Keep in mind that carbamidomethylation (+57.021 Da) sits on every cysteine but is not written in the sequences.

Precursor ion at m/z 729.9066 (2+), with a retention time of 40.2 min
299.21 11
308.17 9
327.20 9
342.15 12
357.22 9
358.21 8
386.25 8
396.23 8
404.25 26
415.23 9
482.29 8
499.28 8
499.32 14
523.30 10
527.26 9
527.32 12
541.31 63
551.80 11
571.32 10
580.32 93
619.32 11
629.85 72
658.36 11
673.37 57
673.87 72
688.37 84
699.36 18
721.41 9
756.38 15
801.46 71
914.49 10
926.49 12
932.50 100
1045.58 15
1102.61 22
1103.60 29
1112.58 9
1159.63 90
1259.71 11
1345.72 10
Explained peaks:
  932.50 y8+
  580.32 y11++
  1159.63 y11+
  688.37 y6+
  673.87 y13++ isotope
  629.85 y12++
  801.46 y7+
  541.31 y5+
  673.37 y13++
  404.25 y4+
  1102.61 y10+
  1045.58 y9+
  342.15 int FHG
  527.32 b6+
  551.80 y10++
  658.36 b7+
  523.30 y9++
  914.49 y8-H2O+
  1345.72 y13+
  571.32 y11-H2O++
  1112.58 b11+
  308.17 int HGI
  327.20 int VGGL
  357.22 b4+
  415.23 int GLML
  396.23 b5-H2O+
  358.21 int LML
Peptide call: ISVGGLMLFHGISK - confident
Precursor mass error: -5.3 ppm; Explained intensity: 85%; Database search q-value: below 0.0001

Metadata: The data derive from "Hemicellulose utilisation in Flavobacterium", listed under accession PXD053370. In terms of species, the sample is from Flavobacterium sp. F52. The sample: strain: DSM2064 (UW101); material: whole cells; medium: minimal A medium with glucose. Protein digestion was performed with trypsin. The mass spectrometer was Orbitrap Fusion.